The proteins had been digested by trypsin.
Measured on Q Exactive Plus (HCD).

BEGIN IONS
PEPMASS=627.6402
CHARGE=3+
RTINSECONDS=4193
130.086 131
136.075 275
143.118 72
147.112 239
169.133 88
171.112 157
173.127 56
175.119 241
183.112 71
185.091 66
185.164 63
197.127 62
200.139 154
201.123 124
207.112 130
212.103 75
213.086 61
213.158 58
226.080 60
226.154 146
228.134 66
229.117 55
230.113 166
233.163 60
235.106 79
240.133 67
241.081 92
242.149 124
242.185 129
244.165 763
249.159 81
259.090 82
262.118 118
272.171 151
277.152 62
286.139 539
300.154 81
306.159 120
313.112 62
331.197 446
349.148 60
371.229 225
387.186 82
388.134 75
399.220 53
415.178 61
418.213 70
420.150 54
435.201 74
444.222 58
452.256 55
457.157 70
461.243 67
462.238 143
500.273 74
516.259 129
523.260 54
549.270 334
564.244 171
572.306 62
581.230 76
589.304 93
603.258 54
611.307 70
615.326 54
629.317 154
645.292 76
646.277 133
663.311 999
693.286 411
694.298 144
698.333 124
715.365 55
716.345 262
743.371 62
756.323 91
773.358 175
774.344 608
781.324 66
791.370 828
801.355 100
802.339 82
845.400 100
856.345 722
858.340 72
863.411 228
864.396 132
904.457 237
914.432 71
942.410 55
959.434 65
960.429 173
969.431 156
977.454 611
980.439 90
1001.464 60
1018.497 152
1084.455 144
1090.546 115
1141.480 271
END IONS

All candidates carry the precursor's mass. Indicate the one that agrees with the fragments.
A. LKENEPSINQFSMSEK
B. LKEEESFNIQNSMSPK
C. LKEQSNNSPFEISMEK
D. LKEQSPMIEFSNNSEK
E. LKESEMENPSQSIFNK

B. Number of matched b and y ions: 3 for A, 17 for B, 3 for C, 3 for D and 3 for E.

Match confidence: 99%
Marked peaks:
130.086,y1-17
147.112,y1
185.091,SP internal
200.139,NI-28 internal
207.112,SF-28 internal
226.154,y2-18
228.134,NI internal
235.106,SF internal
241.081,EE-18 internal
242.149,IQ internal
242.185,b2
244.165,y2
259.090,EE internal
262.118,FN internal
306.159,b5-18^2
331.197,y3
349.148,SFN internal
371.229,b3
387.186,y7-18^2
388.134,EEE internal
462.238,y4
500.273,b4
549.270,y5
611.307,b5-18
629.317,b5
663.311,y6
698.333,b6-18
716.345,b6
773.358,y7-18
774.344,y7-17
791.370,y7
845.400,b7-18
863.411,b7
904.457,y8
960.429,b8-17
977.454,b8
1001.464,y9-17
1018.497,y9
1090.546,b9
Likely co-fragmented peptide: LGDLYEEEMR (2+, m/z 627.79): b2 171.112, y1 175.119, b3 286.139, y3 435.201, y4 564.244, y5 693.286, y6 856.345, y7 969.431, y8 1084.455, y9 1141.480